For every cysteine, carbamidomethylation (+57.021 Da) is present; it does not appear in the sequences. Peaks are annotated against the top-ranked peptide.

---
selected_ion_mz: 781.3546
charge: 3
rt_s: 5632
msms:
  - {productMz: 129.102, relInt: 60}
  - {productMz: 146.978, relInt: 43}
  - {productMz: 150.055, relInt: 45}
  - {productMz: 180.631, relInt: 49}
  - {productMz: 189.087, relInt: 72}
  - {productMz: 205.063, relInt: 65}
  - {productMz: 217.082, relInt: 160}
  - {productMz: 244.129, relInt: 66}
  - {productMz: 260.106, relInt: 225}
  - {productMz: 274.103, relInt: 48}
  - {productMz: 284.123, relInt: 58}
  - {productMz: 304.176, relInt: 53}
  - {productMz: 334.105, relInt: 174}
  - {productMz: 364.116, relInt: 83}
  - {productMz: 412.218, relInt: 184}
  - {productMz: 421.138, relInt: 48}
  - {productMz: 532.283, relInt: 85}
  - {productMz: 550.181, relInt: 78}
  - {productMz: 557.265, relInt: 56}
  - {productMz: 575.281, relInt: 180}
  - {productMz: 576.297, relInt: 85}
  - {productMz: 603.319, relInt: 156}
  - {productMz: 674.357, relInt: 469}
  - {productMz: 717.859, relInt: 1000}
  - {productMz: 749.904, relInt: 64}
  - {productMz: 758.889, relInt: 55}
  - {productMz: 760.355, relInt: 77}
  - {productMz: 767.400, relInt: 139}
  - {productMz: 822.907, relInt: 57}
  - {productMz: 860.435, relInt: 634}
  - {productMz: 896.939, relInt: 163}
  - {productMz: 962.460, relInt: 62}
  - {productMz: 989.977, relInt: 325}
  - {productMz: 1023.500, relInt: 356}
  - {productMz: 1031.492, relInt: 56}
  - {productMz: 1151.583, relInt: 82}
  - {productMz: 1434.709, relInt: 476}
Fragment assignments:
532.283 y4
603.319 y5
674.357 y6
860.435 y7
1023.500 y8
1151.583 y9
576.297 y9++
1434.709 y12
717.859 y12++
767.400 y13++
896.939 y15++
989.977 y17++
217.082 b2
364.116 b3
421.138 b4
550.181 b5
822.907 y14-NH3++
189.087 a2
205.063 internal M[Oxidation]G
244.129 internal DK
260.106 internal MQ
284.123 internal PAD
334.105 internal M[Oxidation]GE
412.218 internal PADK
575.281 internal PADKY
Call: DTM[Oxidation]GEMQVPADKYWAAQTQR [confident]
Monoisotopic mass: 2341.0467 Da; Intensity explained: 89%; Bonds covered: 12 of 19; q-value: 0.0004; Neutral mass: 2341.042 Da

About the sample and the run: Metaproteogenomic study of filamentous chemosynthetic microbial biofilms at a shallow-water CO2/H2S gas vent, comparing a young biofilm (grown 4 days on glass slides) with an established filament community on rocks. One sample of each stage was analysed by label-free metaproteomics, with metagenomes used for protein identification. Sample conditions: organism: microbial mat metagenome (Epsilon- and Gammaproteobacteria); material: filamentous microbial biofilm; setting: shallow-water marine gas vent, about 3 m depth; extract: total protein, Laemmli buffer and urea, in-gel trypsin digest; method: label-free nanoLC-MS/MS, C18, Q Exactive HF, data-dependent acquisition. Digested with trypsin.